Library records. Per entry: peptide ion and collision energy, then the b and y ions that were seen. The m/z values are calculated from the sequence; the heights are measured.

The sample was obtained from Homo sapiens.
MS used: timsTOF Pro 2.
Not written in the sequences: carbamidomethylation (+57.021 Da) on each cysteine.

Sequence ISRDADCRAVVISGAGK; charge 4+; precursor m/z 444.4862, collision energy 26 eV
487.727   1.00 b8²⁺
572.780   1.00 b10²⁺
622.314   0.83 b11²⁺
419.225   0.74 y5
658.315   0.65 b6
678.856   0.61 b12²⁺
722.372   0.53 b13²⁺
532.309   0.41 y6
523.246   0.41 b9²⁺
204.134   0.37 y2
631.377   0.26 y7
332.193   0.25 y4
472.251   0.23 b4
401.245   0.09 y9²⁺
1628.817   0.03 b16

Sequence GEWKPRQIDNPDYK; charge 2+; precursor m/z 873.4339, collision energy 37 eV
636.299   1.00 y5
522.256   0.96 y4
1224.612   0.62 b10
310.176   0.53 y2
1110.569   0.50 b9
1373.717   0.35 y11

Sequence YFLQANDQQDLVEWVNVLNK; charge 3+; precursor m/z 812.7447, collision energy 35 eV
686.420   1.00 y6
1100.610   1.00 y9
623.319   0.87 b5
311.139   0.86 b2
1063.547   0.83 y18²⁺
1001.541   0.61 y8
587.351   0.59 y5
1564.728   0.56 b13
1137.082   0.56 y19²⁺
872.499   0.55 y7
501.274   0.54 y8²⁺
473.308   0.53 y4
1108.506   0.40 b9
424.223   0.36 b3
552.282   0.32 b4
737.362   0.29 b6
980.447   0.27 b8
1336.617   0.23 b11
1223.533   0.17 b10

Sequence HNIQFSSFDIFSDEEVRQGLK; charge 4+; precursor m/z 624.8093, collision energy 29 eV
640.320   1.00 b5
654.333   0.82 y11²⁺
885.439   0.53 y15²⁺
364.180   0.52 b6²⁺
928.955   0.52 y16²⁺
841.923   0.46 y14²⁺
1076.480   0.43 b9
710.875   0.38 y12²⁺
580.799   0.37 y10²⁺
1002.489   0.36 y17²⁺
700.446   0.35 y6
768.389   0.31 y13²⁺
538.743   0.31 b9²⁺
350.727   0.30 y6²⁺
252.109   0.28 b2
365.193   0.26 b3
961.453   0.26 b8
493.252   0.25 b4
727.352   0.24 b6
481.230   0.23 b8²⁺
829.489   0.22 y7
1189.564   0.21 b10
1160.591   0.21 y10
601.378   0.20 y5
814.384   0.15 b7
1073.559   0.12 y9
1307.659   0.09 y11

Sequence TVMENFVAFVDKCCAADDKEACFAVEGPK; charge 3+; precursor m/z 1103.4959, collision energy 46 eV
618.308   1.00 y11²⁺
575.249   0.82 b5
301.187   0.81 y3
430.230   0.73 y4
529.298   0.73 y5
1107.514   0.71 y10
1039.492   0.66 b9
1489.162   0.66 y26²⁺
804.372   0.64 y15²⁺
600.335   0.63 y6
1294.085   0.51 y23²⁺
978.471   0.44 y9
1253.587   0.37 b11
722.318   0.31 b6
821.386   0.30 b7
1138.560   0.07 b10

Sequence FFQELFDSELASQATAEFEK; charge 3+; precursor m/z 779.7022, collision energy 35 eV
927.425   1.00 b7
1143.499   0.98 b9
623.304   0.86 y5
795.388   0.75 y7
505.743   0.73 y9²⁺
1010.479   0.69 y9
1194.600   0.68 y11
423.203   0.54 b3
1081.516   0.52 y10
552.245   0.49 b4
724.351   0.47 y6
836.889   0.47 y15²⁺
923.447   0.47 y8
423.224   0.45 y3
665.329   0.45 b5
812.398   0.44 b6
295.144   0.38 b2
597.804   0.32 y11²⁺
1014.457   0.31 b8
552.266   0.30 y4
763.354   0.28 y14²⁺
1256.583   0.24 b10
312.155   0.22 y5²⁺
1323.643   0.05 y12

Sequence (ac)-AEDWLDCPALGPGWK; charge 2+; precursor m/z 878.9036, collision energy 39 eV
544.204   1.00 b4
544.288   0.81 y5
487.266   0.71 y4
358.124   0.53 b3
825.462   0.50 y8
657.288   0.49 b5
333.192   0.42 y2
1100.519   0.37 y10
728.409   0.32 y7
1399.683   0.31 y12
390.214   0.30 y3
1100.435   0.28 b9
1213.603   0.28 y11
985.492   0.27 y9
1029.398   0.26 b8
657.372   0.21 y6
932.345   0.19 b7
772.315   0.03 b6

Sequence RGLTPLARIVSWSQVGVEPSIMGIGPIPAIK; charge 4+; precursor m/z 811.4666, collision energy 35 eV
647.384   1.00 y13²⁺
783.449   0.84 b14²⁺
428.287   0.83 y4
638.424   0.83 y6
832.983   0.70 b15²⁺
695.445   0.65 y7
975.550   0.62 b18²⁺
711.905   0.55 y14²⁺
865.551   0.54 y9
1293.760   0.52 y13
1067.592   0.49 b20²⁺
861.494   0.48 b16²⁺
911.028   0.46 b17²⁺
1109.675   0.46 y11
582.864   0.43 b11²⁺
498.799   0.42 y10²⁺
675.904   0.37 b12²⁺
1189.654   0.37 b22²⁺
331.234   0.35 y3
1303.230   0.30 y25²⁺
808.529   0.29 y8
903.513   0.28 y18²⁺
1124.134   0.28 b21²⁺
865.537   0.26 b8
539.348   0.26 b10²⁺
789.950   0.26 y16²⁺
1218.165   0.23 b23²⁺
1274.707   0.23 b24²⁺
1196.707   0.22 y12
1189.661   0.20 y23²⁺
996.591   0.20 y10
1422.802   0.19 y14
839.484   0.18 y17²⁺
719.420   0.12 b13²⁺